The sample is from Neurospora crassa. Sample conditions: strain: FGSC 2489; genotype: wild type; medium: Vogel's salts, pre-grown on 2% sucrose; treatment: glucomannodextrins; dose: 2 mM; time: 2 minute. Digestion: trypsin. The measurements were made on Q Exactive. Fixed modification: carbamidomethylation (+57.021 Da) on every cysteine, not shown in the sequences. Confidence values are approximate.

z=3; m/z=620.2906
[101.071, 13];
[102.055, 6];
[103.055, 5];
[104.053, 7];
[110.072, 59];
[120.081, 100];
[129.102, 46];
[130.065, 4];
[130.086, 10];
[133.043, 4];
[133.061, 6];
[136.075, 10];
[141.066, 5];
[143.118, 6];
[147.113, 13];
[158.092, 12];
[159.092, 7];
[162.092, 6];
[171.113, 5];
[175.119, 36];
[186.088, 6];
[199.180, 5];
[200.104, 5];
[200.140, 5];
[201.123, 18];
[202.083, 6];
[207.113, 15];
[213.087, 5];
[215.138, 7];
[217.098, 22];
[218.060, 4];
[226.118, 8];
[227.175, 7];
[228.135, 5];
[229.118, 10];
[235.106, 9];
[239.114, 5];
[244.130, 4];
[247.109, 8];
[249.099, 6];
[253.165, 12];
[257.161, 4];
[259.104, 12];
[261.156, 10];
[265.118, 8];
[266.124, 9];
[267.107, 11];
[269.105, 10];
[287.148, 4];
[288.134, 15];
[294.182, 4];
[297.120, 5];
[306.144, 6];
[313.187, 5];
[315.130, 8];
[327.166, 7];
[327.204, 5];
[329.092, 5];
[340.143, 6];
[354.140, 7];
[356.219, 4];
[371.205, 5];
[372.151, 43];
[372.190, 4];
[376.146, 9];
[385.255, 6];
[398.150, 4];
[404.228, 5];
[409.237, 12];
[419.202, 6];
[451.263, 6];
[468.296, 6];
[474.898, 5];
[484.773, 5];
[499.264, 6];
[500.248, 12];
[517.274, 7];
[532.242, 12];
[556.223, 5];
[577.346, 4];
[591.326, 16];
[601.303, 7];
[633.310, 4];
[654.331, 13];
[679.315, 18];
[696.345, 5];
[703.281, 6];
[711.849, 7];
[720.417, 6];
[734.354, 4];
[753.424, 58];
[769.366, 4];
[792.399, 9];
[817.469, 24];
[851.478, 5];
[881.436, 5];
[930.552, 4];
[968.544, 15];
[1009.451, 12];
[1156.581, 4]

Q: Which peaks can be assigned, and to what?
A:
147.113 → y1 +K
261.156 → y2 +N
517.274 → y4 +QQ
654.331 → y5 +H
1156.581 → y9
711.849 → y11++ +HE
235.106 → b2 +FS
306.144 → b3 +A
703.281 → b6 +MHE
129.102 → y1-H2O
130.086 → y1-NH3
244.130 → y2-NH3
371.205 → y3-H2O
372.190 → y3-NH3
499.264 → y4-H2O
500.248 → y4-NH3
217.098 → b2-H2O
288.134 → b3-H2O
556.223 → b5-H2O
207.113 → a2
340.143 → internal AMH
398.150 → internal MHE
101.071 → Imm-Q
102.055 → Imm-E
104.053 → Imm-M
110.072 → Imm-H
120.081 → Imm-F

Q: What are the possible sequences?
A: FSAMHEFQNLHQQNK
ID confidence: 0.99

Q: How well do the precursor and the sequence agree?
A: The error is -4.3 ppm, given a calculated m/z of 620.2933.

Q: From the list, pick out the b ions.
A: b2, b3 and b6.

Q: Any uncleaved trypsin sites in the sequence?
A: The peptide contains none.